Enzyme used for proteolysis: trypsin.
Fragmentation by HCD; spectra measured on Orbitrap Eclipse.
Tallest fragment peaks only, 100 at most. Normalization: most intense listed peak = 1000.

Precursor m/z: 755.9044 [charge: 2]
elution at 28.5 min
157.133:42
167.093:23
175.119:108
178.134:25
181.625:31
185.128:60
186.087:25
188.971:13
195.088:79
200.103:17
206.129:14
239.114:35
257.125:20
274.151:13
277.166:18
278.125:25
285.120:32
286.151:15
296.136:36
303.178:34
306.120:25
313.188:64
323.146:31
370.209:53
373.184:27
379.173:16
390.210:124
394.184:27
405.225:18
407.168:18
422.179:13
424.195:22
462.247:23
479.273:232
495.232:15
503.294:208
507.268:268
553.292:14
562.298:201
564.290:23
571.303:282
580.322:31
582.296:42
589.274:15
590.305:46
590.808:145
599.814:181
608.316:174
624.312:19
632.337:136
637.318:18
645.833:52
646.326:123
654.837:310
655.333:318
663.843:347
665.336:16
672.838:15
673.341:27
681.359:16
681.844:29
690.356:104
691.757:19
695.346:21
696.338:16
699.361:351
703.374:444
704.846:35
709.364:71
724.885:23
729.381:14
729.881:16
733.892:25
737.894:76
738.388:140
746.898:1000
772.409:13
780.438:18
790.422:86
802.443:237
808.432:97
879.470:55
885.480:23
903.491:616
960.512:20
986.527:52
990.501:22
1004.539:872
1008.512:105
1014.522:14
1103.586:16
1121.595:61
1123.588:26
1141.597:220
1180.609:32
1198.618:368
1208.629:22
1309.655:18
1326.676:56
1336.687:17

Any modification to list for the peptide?
No modification to report.

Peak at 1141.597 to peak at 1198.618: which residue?
The peaks are 57.021 apart, matching glycine (G) with residue mass 57.021.

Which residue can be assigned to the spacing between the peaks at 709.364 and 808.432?
Gap: 99.068 | Match: valine (V) | Residue mass: 99.068

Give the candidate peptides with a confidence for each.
{"LAQGHTTVAELSQR": "high, 99%"}

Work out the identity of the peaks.
157.13 -> a2 | 167.09 -> internal-GH-CO | 175.12 -> y1 | 185.13 -> b2 | 186.09 -> internal-QG | 195.09 -> internal-GH | 200.10 -> internal-AQ | 239.11 -> internal-HT | 257.13 -> internal-AQG | 278.13 -> internal-GHT-H2O | 286.15 -> y2-NH3 | 296.14 -> internal-GHT | 303.18 -> y2 | 313.19 -> b3 | 323.15 -> internal-QGH | 370.21 -> b4 | 373.18 -> y3-NH3 | 390.21 -> y3 | 394.18 -> internal-AQGH | 424.20 -> internal-QGHT | 479.27 -> a5 | 503.29 -> y4 | 507.27 -> b5 | 562.30 -> y10-H2O 2+ | 571.30 -> y10 2+ | 580.32 -> a6 | 590.31 -> b6-H2O | 590.81 -> y11-H2O 2+ | 599.81 -> y11 2+ | 608.32 -> b6 | 632.34 -> y5 | 654.84 -> y12-H2O 2+ | 655.33 -> y12-NH3 2+ | 663.84 -> y12 2+ | 690.36 -> y13-H2O 2+ | 699.36 -> y13 2+ | 703.37 -> y6 | 709.36 -> b7 | 746.90 -> p-H2O 2+ | 780.44 -> a8 | 790.42 -> b8-H2O | 802.44 -> y7 | 808.43 -> b8 | 879.47 -> b9 | 885.48 -> y8-H2O | 903.49 -> y8 | 986.53 -> y9-H2O | 990.50 -> b10-H2O | 1004.54 -> y9 | 1008.51 -> b10 | 1103.59 -> b11-H2O | 1121.60 -> b11 | 1123.59 -> y10-H2O | 1141.60 -> y10 | 1180.61 -> y11-H2O | 1198.62 -> y11 | 1208.63 -> b12 | 1309.66 -> y12-NH3 | 1326.68 -> y12 | 1336.69 -> b13

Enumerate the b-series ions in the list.
b2, b3, b4, b5, b6, b7, b8, b9, b10, b11, b12 and b13.